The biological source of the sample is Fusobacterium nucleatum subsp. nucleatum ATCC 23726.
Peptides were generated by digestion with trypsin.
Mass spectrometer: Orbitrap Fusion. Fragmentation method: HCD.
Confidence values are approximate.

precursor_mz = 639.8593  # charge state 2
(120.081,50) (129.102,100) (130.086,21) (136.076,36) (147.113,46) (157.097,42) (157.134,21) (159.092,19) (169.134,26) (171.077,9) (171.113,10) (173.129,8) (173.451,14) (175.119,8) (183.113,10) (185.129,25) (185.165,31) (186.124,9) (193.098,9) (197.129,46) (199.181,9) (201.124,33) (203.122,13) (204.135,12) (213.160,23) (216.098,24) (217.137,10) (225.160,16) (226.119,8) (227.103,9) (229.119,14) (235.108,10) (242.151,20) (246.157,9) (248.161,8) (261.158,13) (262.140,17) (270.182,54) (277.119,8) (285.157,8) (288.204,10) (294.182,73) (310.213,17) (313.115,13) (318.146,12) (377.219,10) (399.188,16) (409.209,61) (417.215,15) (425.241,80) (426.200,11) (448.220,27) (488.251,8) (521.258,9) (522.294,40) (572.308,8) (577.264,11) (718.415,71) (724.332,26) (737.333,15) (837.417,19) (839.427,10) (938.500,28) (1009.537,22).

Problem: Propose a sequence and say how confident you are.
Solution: GVLAGYPVIN[+0.9840]FK, probability 99%

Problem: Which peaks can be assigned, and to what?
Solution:
imm F: 120.081
a2: 129.102
y1-NH3: 130.086
imm Y: 136.076
y1: 147.113
b2: 157.097
internal-LA-CO: 157.134
internal-PV-CO: 169.134
internal-LA: 185.129
internal-VL-CO: 185.165
internal-PV: 197.129
internal-IN[+0.9840]-CO: 201.124
internal-VL: 213.160
internal-IN[+0.9840]: 229.119
internal-LAG: 242.151
b3: 270.182
y2: 294.182
internal-PVI: 310.213
internal-GYP: 318.146
y3: 409.209
internal-GYPV: 417.215
internal-PVIN[+0.9840]: 425.241
y4: 522.294
internal-PVIN[+0.9840]F: 572.308
y6: 718.415
y8: 938.500
y9: 1009.537

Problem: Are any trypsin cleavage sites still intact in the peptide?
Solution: None.